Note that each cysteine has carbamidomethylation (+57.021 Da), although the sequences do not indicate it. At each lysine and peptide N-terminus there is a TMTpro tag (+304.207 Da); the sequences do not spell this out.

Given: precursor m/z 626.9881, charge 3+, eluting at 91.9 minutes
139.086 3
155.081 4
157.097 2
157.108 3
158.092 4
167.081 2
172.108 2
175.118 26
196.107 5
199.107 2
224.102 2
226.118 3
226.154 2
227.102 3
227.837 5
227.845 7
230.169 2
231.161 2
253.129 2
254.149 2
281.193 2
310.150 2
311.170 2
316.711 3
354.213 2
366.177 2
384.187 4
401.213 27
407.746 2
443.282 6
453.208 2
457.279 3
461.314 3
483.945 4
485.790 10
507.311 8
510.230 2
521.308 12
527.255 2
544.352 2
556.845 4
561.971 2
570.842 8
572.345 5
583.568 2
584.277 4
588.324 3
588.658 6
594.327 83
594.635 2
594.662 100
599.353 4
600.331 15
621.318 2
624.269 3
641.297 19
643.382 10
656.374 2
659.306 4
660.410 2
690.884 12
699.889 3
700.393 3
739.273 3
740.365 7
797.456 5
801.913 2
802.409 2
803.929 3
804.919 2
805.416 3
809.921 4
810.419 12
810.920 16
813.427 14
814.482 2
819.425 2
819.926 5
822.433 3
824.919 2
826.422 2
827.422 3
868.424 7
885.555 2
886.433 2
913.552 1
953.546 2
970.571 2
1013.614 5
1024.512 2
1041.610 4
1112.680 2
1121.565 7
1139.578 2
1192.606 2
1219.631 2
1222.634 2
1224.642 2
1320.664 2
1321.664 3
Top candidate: RQAPGVGAVGGGS(+79.97)PER
Certainty: confident
Competing matches: -
Modifications: phosphorylation on S13
Theoretical neutral mass: 1877.9434 Da
Share of listed intensity explained: 68%
Observed mass: 1877.942 Da
Stretches of unproven order: Q2-A3, P4-G5, P14-E15
Fragment annotation: [(155.08, "internal-PG"), (157.10, "internal-GV"), (157.11, "y1-H2O"), (158.09, "y1-NH3"), (175.12, "y1"), (199.11, "internal-PE-CO"), (226.12, "internal-APG"), (227.10, "internal-PE"), (231.16, "b1²⁺"), (254.15, "internal-PGV"), (311.17, "internal-PGVG"), (384.19, "y3-NH3"), (401.21, "y3"), (407.75, "b5²⁺"), (457.28, "b6²⁺"), (461.31, "b1"), (485.79, "b7²⁺"), (521.31, "b8²⁺"), (527.26, "y5-H3PO4"), (570.84, "b9²⁺"), (572.35, "b2-NH3"), (584.28, "y6-H3PO4"), (594.33, "precursor-H3PO4³⁺"), (594.66, "precursor-H3PO4³⁺+i"), (599.35, "b10²⁺"), (641.30, "y7-H3PO4"), (643.38, "b3-NH3"), (656.37, "b12²⁺"), (660.41, "b3"), (690.88, "b13-H3PO4²⁺"), (739.27, "y7"), (740.37, "y8-H3PO4"), (797.46, "b5-NH3"), (803.93, "b15-H3PO4²⁺"), (814.48, "b5"), (868.42, "y10-H3PO4"), (885.56, "a6"), (913.55, "b6"), (953.55, "b7-NH3"), (970.57, "b7"), (1013.61, "a8"), (1024.51, "y12-H3PO4"), (1041.61, "b8"), (1121.57, "y13-H3PO4"), (1192.61, "y14-H3PO4"), (1320.66, "y15-H3PO4"), (1321.66, "y15-H3PO4+i")]

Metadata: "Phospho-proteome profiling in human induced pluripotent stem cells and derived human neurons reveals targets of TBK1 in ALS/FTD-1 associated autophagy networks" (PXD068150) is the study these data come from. The sample originates from Homo sapiens. The study identifies TBK1 phosphorylation targets linked to ALS/FTD by comparing isogenic induced pluripotent stem cell lines with different TBK1 genotypes, both as proliferating stem cells and as induced excitatory neurons. Samples were multiplexed with TMTpro 18-plex labels and analysed by phosphoproteomics normalised to protein abundance. Sample details: method: TMTpro 18-plex, Orbitrap HCD MS2. Protease used: trypsin. Fragmentation: HCD.